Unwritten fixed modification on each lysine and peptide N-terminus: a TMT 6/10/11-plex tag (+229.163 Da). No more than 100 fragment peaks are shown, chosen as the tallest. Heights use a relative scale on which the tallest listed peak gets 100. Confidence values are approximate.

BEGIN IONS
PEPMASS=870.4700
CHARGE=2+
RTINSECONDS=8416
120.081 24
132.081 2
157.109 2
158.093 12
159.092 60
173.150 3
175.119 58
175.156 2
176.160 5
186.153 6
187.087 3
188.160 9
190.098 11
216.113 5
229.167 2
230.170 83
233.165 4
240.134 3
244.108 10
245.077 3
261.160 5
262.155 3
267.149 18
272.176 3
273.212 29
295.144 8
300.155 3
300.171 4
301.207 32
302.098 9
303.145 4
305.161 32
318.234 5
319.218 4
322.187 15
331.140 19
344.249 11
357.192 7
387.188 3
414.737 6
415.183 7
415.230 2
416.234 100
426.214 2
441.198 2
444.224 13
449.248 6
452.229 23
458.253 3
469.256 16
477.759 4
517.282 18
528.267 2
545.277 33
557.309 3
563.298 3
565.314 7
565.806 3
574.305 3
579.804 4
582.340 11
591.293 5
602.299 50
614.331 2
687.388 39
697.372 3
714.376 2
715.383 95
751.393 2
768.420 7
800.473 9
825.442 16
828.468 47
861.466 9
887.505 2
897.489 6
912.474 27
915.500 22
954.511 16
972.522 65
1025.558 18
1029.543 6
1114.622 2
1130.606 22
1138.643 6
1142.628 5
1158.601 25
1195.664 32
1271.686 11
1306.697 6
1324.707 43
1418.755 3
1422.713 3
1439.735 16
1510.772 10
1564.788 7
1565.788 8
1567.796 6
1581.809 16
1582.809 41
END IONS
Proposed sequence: ADEGLISGWLFFR (near certain, 99%)
Calculated mass: 1738.9245 Da; Mass error: +0.5 ppm; Bond coverage: 12 of 12; From protein: Calcium-transporting ATPase sarcoplasmic/endoplasmic reticulum type (SERCA, P22700); Position in protein: 824-836; Protein's organism: Drosophila melanogaster; Residues whose order the peaks leave open: none
Peaks accounted for: {"175.119": "y1", "322.187": "y2", "469.256": "y3", "582.340": "y4", "768.420": "y5", "825.442": "y6", "912.474": "y7", "1025.558": "y8", "1138.643": "y9", "1195.664": "y10", "1324.707": "y11", "1439.735": "y12", "301.207": "b1", "416.234": "b2", "545.277": "b3", "602.299": "b4", "715.383": "b5", "828.468": "b6", "915.500": "b7", "972.522": "b8", "1158.601": "b9", "1271.686": "b10", "1418.755": "b11", "157.109": "y1-18", "158.093": "y1-17", "305.161": "y2-17", "452.229": "y3-17", "565.314": "y4-17", "751.393": "y5-17", "1306.697": "y11-18", "1422.713": "y12-17", "697.372": "b5-18", "897.489": "b7-18", "954.511": "b8-18", "273.212": "a1", "517.282": "a3", "574.305": "a4", "687.388": "a5", "800.473": "a6", "887.505": "a7", "1130.606": "a9", "861.466": "parent-18^2", "216.113": "GW-28 internal", "233.165": "LF-28 internal", "244.108": "GW internal", "245.077": "DE internal", "261.160": "LF internal", "267.149": "FF-28 internal", "272.176": "WL-28 internal", "295.144": "FF internal", "300.155": "EGL internal", "300.171": "WL internal", "302.098": "DEG internal", "331.140": "SGW internal", "357.192": "GWL internal", "415.183": "DEGL internal", "444.224": "ISGW internal", "120.081": "imm. F", "159.092": "imm. W", "230.170": "whole tag"}

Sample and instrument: Sample from Drosophila melanogaster. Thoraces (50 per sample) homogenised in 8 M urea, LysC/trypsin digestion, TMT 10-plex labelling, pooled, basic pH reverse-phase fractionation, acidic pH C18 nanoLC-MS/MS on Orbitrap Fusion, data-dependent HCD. Conditions of this sample: run type: fraction series; strain: w1118; material: thorax (skeletal muscle), male; mixed conditions: age 1 week and 8 weeks; fraction: 8. Proteins were digested with trypsin. Spectra from Orbitrap Fusion, fragmentation method HCD.